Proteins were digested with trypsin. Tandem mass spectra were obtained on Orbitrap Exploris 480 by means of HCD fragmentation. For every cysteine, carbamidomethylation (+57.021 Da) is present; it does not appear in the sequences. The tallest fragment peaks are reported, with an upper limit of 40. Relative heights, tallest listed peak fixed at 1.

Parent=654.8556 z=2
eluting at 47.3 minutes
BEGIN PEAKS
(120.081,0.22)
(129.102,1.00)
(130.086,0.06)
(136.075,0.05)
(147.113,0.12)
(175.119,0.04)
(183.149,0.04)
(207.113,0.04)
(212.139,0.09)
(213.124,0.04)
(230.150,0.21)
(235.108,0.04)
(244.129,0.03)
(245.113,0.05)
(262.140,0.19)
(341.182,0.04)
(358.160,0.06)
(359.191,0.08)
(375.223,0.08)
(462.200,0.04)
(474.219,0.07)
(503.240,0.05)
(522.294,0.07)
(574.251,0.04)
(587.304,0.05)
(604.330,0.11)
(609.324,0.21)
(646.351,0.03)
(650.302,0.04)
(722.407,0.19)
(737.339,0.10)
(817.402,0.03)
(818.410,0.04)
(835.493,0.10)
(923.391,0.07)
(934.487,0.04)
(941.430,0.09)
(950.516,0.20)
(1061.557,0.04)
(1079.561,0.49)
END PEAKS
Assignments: 147.113 -> y1; 262.140 -> y2; 375.223 -> y3; 522.294 -> y4; 609.324 -> y5; 722.407 -> y6; 835.493 -> y7; 950.516 -> y8; 1079.561 -> y9; 604.330 -> y10^2+; 230.150 -> b2; 359.191 -> b3; 474.219 -> b4; 587.304 -> b5; 934.487 -> b8; 129.102 -> y1-H2O; 130.086 -> y1-NH3; 244.129 -> y2-H2O; 245.113 -> y2-NH3; 1061.557 -> y9-H2O; 212.139 -> b2-H2O; 213.124 -> b2-NH3; 341.182 -> b3-H2O; 207.113 -> int. SF-CO; 235.108 -> int. SF; 358.160 -> int. EDI; 120.081 -> immonium F
Rank 1: TKEDIISFIDK
Match probability: 0.99
Elemental formula: C59H97N13O20; Theoretical neutral mass: 1307.6973 Da; Error: -0.5 ppm; Explained intensity: 86%; Backbone bonds with an ion: 10 of 10; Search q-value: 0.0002